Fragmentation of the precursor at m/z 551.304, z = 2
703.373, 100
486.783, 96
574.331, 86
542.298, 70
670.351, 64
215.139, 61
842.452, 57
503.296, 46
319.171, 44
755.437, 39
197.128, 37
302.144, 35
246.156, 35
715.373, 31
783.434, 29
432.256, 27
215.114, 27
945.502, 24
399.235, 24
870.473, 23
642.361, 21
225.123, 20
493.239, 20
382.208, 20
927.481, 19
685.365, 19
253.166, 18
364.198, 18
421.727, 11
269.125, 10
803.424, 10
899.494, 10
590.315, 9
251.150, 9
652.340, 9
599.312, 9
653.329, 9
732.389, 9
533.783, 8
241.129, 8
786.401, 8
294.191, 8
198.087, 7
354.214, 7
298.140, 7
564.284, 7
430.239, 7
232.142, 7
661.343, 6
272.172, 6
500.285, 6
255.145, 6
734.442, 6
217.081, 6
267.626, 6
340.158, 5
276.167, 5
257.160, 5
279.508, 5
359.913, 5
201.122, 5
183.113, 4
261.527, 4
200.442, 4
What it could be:
#1 ELREAAISGR [99%]
Calculated mass: 1100.5938 Da
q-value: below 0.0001
Precursor neutral mass: 1100.593 Da
Explained peaks:
703.373, 100 "y7"
486.783, 96 "y9++"
574.331, 86 "y6"
542.298, 70 "precursor-H2O++"
670.351, 64 "b6"
215.139, 61 "a2"
842.452, 57 "y8-NH3"
503.296, 46 "y5"
319.171, 44 "y3"
755.437, 39 "a7"
197.128, 37 "unknown"
302.144, 35 "y3-NH3"
246.156, 35 "unknown"
715.373, 31 "unknown"
783.434, 29 "b7"
432.256, 27 "y4"
215.114, 27 "y2-NH3"
945.502, 24 "unknown"
399.235, 24 "b3"
870.473, 23 "b8"
642.361, 21 "a6"
225.123, 20 "b2-H2O"
493.239, 20 "unknown"
382.208, 20 "b3-NH3"
927.481, 19 "b9"
685.365, 19 "y7-H2O"
253.166, 18 "unknown"
364.198, 18 "unknown"
421.727, 11 "y8-NH3++"
269.125, 10 "unknown"
803.424, 10 "unknown"
899.494, 10 "a9"
590.315, 9 "unknown"
251.150, 9 "unknown"
652.340, 9 "b6-H2O"
599.312, 9 "b5"
653.329, 9 "b6-NH3"
732.389, 9 "unknown"
533.783, 8 "unknown"
241.129, 8 "unknown"
786.401, 8 "unknown"
294.191, 8 "unknown"
198.087, 7 "unknown"
354.214, 7 "unknown"
298.140, 7 "unknown"
564.284, 7 "unknown"
430.239, 7 "y8++"
232.142, 7 "y2"
661.343, 6 "unknown"
272.172, 6 "unknown"
500.285, 6 "unknown"
255.145, 6 "unknown"
734.442, 6 "unknown"
217.081, 6 "unknown"
267.626, 6 "unknown"
340.158, 5 "unknown"
276.167, 5 "unknown"
257.160, 5 "unknown"
279.508, 5 "unknown"
359.913, 5 "unknown"
201.122, 5 "internal IS"
183.113, 4 "internal IS-H2O"
261.527, 4 "unknown"
200.442, 4 "unknown"

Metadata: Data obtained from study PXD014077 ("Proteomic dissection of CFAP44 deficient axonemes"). Sample: Leishmania mexicana MHOM/GT/2001/U1103. The study asks how loss of the axonemal protein CFAP44 changes the protein composition of the Leishmania mexicana flagellar axoneme. Flagellar skeletons were purified from CFAP44 knockout promastigotes and the parental Cas9 T7 line and compared by label-free quantitative proteomics. Recorded for this sample: strain: MHOM/GT/2001/U1103 Cas9 T7; material: flagellar skeletons (axonemes) of promastigotes; genotype: parental (Cas9 T7); extract: detergent- and salt-insoluble flagellar skeleton fraction. Proteins were digested with trypsin. Acquisition: HCD on Q Exactive.